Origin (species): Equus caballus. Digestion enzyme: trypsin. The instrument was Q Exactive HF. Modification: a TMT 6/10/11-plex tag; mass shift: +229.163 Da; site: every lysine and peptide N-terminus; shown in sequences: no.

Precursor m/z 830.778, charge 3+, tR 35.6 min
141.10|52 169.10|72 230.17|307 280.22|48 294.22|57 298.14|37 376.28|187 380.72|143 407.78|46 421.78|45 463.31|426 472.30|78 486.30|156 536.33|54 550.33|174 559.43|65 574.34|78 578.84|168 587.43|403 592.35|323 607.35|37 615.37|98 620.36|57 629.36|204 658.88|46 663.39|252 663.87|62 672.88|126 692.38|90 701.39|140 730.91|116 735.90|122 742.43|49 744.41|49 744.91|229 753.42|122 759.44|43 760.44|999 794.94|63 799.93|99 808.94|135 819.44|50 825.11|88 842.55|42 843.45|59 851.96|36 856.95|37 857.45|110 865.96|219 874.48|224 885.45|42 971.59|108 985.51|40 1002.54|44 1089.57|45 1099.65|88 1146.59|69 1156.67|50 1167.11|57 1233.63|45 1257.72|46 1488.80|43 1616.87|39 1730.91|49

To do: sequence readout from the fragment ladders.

Converting the precursor at m/z 830.778 (3+) to neutral mass gives 2489.312 Da.

y-ion ladder, read starting at the C-terminus, from H2O plus a proton (19.018):
y1 376.28: +357.26 = K(+229.16)
y2 463.31: +87.03 = S
y3 592.35: +129.04 = E
y4 663.39: +71.04 = A
y5 760.44: +97.05 = P
y6 874.48: +114.04 = N
y7 1002.54: +128.06 = Q
y8 1089.57: +87.03 = S
y9 1146.59: +57.02 = G
y10 1233.63: +87.04 = S
What remains between the final y ion and the whole peptide (MH+)? 1256.69 = an open gap

With a proton (1.007) as the starting point, the b ladder from the N-terminus reads:
b1 587.43: +586.42 = K(+229.16) with the terminal +229.16
b ion 842.55: +255.12 = an open gap
b ion 971.59: +129.04 = E
b ion 1099.65: +128.06 = Q
b ion 1156.67: +57.02 = G
b ion 1257.72: +101.05 = T
b ion 1488.80: +231.08 = tentatively C + Q, order unknown
b ion 1616.87: +128.07 = Q
b ion 1730.91: +114.04 = N

Putting the steps together: K(255.12 Da)EQGTSGSQNPAESK. This is not a full sequence.

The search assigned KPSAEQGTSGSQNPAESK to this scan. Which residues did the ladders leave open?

PSA accounts for the 255.12 gap (calc. 255.122).
Calculated mass 2489.333 Da; observed 2489.312 Da.

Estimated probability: 99%
Identified fragments:
mz,ion
376.28,y1
463.31,y2
592.35,y3
663.39,y4
760.44,y5
380.72,y5^2
874.48,y6
1002.54,y7
1089.57,y8
1146.59,y9
1233.63,y10
587.43,b1
294.22,b1^2
842.55,b4
421.78,b4^2
971.59,b5
486.30,b5^2
1099.65,b6
550.33,b6^2
1156.67,b7
578.84,b7^2
1257.72,b8
629.36,b8^2
672.88,b9^2
701.39,b10^2
1488.80,b11
744.91,b11^2
1616.87,b12
808.94,b12^2
1730.91,b13
865.96,b13^2
574.34,y3-18
742.43,y5-18
857.45,y6-17
985.51,y7-17
620.36,b8-18^2
663.87,b9-18^2
692.38,b10-18^2
735.90,b11-18^2
799.93,b12-18^2
856.95,b13-18^2
559.43,a1
825.11,prec-17^3
141.10,int PA-28
169.10,int PA
298.14,int PAE
230.17,cleaved tag